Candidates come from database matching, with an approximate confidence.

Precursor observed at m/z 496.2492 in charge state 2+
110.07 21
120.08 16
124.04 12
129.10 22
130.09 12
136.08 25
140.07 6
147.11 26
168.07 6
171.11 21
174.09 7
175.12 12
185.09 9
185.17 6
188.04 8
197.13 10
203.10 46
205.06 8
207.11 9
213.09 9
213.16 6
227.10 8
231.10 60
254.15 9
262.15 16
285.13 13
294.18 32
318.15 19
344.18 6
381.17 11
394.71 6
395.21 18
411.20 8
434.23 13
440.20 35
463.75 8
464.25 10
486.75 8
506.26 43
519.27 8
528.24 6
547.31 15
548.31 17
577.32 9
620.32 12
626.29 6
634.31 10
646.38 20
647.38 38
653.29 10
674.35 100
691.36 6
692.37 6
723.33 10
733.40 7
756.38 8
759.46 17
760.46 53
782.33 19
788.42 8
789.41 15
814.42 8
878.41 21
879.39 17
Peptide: IGM(ox)PAPDFK
Match probability: 0.99
Other contenders: none in contention
Modifications: oxidation on M3; Molecular formula: C45H70N10O13S; Calculated mass: 990.4845 Da
Identified fragments: 147.11 -> y1, 294.18 -> y2, 506.26 -> y4, 674.35 -> y6, 411.20 -> y7²⁺, 878.41 -> y8, 171.11 -> b2, 318.15 -> b3, 129.10 -> y1-H2O, 130.09 -> y1-NH3, 254.15 -> b3-CH4SO, 464.25 -> parent-CH4SO²⁺, 381.17 -> int(PAPD), 120.08 -> immonium F
Likely interfering peptide: TEIVITGEK (2+, m/z 495.28): 231.10 -> b2, 344.18 -> b3, 547.31 -> y5, 646.38 -> y6, 759.46 -> y7

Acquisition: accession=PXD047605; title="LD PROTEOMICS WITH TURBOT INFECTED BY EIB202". The origin of the sample is Scophthalmus maximus. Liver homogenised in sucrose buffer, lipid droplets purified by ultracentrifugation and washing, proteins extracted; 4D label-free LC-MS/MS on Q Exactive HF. Experimental condition: material: liver lipid droplets; time: 48 hours post-injection; treatment: PBS injection (control). Protease for the digest: trypsin. Acquired on Q Exactive HF with HCD.